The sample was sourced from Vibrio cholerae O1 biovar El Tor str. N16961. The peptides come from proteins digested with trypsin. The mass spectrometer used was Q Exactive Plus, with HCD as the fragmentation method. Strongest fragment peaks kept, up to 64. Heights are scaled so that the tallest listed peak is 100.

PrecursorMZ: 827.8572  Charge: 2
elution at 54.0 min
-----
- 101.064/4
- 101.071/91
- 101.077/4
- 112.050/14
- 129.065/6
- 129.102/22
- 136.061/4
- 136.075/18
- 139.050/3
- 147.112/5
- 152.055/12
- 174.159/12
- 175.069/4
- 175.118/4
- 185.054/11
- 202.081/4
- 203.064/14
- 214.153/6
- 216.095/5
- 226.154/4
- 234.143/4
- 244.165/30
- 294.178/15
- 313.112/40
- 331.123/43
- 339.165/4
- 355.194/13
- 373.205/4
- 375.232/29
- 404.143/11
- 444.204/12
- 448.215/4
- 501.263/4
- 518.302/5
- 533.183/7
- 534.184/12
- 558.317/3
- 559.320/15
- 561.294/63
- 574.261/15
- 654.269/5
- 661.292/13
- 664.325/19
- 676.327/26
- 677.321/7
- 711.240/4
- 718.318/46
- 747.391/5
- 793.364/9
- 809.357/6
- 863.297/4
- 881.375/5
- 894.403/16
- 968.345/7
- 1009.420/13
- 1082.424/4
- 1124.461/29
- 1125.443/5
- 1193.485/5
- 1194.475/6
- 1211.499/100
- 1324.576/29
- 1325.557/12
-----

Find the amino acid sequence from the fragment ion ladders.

With a charge of 2+, the precursor at m/z 827.8572 amounts to 1653.700 Da as a neutral molecule.

Reading the y ions from the C-terminus, with water plus a proton (19.018) as the start:
y1 147.112: +128.094 = K
y2 244.165: +97.053 = P
y3 373.205: +129.040 = E
y4 501.263: +128.058 = Q
y5 664.325: +163.062 = Y
y6 793.364: +129.039 = E
y7 894.403: +101.039 = T
y9 1124.461: +230.058 = a mass that would fit D + D
y10 1211.499: +87.038 = S
y11 1324.576: +113.077 = L/I
The whole peptide (MH+) lies 330.13 above the last y ion, matching a gap (residues unknown)

With a proton (1.007) as the starting point, the b ladder from the N-terminus reads:
b2 203.064: +202.057 = a gap that fits D + S (order open)
b3 331.123: +128.059 = Q
b4 444.204: +113.081 = L/I

Partial sequence: [202.057 Da]QLS[230.058 Da]TEYQEPK. L = Leu or Ile.

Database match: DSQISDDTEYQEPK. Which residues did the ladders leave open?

DS weighs 202.059, for the gap of 202.057.
DD weighs 230.054, for the gap of 230.058.
Whole peptide: calculated 1653.701 Da, measured 1653.700.

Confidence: confident
Peak assignments: 147.11 [y(1)], 244.17 [y(2)], 373.21 [y(3)], 501.26 [y(4)], 664.33 [y(5)], 793.36 [y(6)], 894.40 [y(7)], 1124.46 [y(9)], 1211.50 [y(10)], 1324.58 [y(11)], 203.06 [b(2)], 331.12 [b(3)], 444.20 [b(4)], 129.10 [y(1)-H2O], 226.15 [y(2)-H2O], 355.19 [y(3)-H2O], 1193.49 [y(10)-H2O], 1194.48 [y(10)-NH3], 718.32 [y(12)-NH3^2+], 185.05 [b(2)-H2O], 313.11 [b(3)-H2O], 175.07 [a(2)], 216.10 [SQ internal], 101.07 [imm. Q], 136.08 [imm. Y]